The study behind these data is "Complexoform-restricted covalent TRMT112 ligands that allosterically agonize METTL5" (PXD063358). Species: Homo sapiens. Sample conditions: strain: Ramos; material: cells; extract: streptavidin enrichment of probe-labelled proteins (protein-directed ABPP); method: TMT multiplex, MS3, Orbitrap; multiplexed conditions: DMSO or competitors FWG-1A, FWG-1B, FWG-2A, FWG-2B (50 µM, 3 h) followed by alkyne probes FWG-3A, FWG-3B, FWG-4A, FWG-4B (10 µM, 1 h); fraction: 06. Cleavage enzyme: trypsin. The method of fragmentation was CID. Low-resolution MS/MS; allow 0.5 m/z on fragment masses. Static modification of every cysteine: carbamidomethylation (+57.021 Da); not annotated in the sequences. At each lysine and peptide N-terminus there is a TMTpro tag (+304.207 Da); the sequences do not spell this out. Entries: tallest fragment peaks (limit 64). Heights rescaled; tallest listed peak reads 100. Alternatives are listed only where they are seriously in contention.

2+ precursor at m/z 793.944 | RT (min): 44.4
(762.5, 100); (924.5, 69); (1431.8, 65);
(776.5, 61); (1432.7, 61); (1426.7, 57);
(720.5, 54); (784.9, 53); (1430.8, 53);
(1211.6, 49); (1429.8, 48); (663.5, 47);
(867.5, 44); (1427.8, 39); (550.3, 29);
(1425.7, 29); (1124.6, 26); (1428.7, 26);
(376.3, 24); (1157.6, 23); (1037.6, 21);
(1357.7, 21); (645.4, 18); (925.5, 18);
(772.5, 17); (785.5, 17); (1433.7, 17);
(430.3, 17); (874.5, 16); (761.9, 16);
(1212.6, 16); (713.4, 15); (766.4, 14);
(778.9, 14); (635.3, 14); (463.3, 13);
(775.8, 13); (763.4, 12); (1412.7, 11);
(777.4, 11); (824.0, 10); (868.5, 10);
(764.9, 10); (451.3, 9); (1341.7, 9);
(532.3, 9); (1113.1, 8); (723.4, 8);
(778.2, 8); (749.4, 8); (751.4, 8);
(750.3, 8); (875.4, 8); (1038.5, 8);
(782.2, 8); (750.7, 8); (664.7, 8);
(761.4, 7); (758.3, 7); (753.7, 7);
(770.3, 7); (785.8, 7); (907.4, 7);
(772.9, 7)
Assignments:
  430.3 y4
  713.4 y7 +PGE
  770.3 y8 +G
  867.5 y9 +P
  924.5 y10 +G
  1037.6 y11 +L
  1124.6 y12 +S
  1211.6 y13 +S
  376.3 b1 +A
  463.3 b2 +S
  550.3 b3 +S
  663.5 b4 +L
  720.5 b5 +G
  874.5 b7 +PG
  1157.6 b10 +PGE
  1341.7 b12 +LA
  1412.7 b13 +A
  907.4 y10-NH3
  532.3 b3-H2O
  645.4 b4-H2O
  635.3 a4
  784.9 prec-H2O^2+
  868.5 y9 13C
  875.4 b7 13C
  925.5 y10 13C
  1038.5 y11 13C
  1212.6 y13 13C
Best hit: ASSLGPGPGELAAR
How sure: firm
Formula: C62[13C]7H116N18[15N]2O22 | Theoretical neutral mass: 1585.8749 Da | Bonds covered: 10 of 13 | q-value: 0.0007 | Protein: Elongin BC and Polycomb repressive complex 2-associated protein (EPOP, A6NHQ4)